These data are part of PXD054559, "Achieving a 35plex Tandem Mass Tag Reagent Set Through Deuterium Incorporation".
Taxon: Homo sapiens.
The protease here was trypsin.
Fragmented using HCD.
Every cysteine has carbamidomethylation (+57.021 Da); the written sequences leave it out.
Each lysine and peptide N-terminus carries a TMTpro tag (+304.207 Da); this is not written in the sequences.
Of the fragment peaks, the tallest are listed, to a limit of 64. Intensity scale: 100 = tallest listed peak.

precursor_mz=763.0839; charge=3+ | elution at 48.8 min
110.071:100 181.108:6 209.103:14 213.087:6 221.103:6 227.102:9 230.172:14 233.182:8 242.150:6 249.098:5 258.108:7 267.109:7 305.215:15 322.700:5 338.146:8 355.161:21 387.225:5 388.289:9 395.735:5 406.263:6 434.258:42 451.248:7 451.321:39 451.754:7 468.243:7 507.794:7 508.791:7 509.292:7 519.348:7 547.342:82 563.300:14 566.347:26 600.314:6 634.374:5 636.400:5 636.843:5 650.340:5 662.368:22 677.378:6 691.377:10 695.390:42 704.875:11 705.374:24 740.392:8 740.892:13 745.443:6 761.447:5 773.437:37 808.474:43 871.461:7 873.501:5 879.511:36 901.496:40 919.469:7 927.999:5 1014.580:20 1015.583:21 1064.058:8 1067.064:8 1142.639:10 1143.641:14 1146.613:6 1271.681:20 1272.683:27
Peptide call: ELPEQLQEHAIEDK
Conf.: 99%
PTMs: only the fixed ones | Calculated monoisotopic mass: 2286.2353 Da | Precursor error: -2.4 ppm | Explained intensity: 78% | Bonds covered: 12 of 13 | From protein: Scaffold attachment factor B1 (SAFB, Q15424) | Location: 173-186 | Organism: Homo sapiens | Measured neutral mass: 2286.230 Da | Residues whose order the peaks leave open: P3-E4
Fragment assignments: H immonium = 110.071 | internal-HA-CO = 181.108 | internal-HA = 209.103 | internal-PE = 227.102 | internal-QL = 242.150 | internal-EH-H2O = 249.098 | internal-EQ = 258.108 | internal-EH = 267.109 | whole tag = 305.215 | internal-EHA = 338.146 | internal-PEQ = 355.161 | y4-H2O++ = 395.735 | a1 = 406.263 | b1 = 434.258 | y1 = 451.321 | internal-LPEQ = 468.243 | y6++ = 508.791 | y6++ isotope = 509.292 | a2 = 519.348 | b2 = 547.342 | y2 = 566.347 | y3-H2O = 677.378 | y3 = 695.390 | b9++ = 704.875 | b10++ = 740.392 | b10++ isotope = 740.892 | a4 = 745.443 | b4 = 773.437 | y4 = 808.474 | a5 = 873.501 | y5 = 879.511 | b5 = 901.496 | b6 = 1014.580 | b6 isotope = 1015.583 | b7 = 1142.639 | b7 isotope = 1143.641 | b8 = 1271.681 | b8 isotope = 1272.683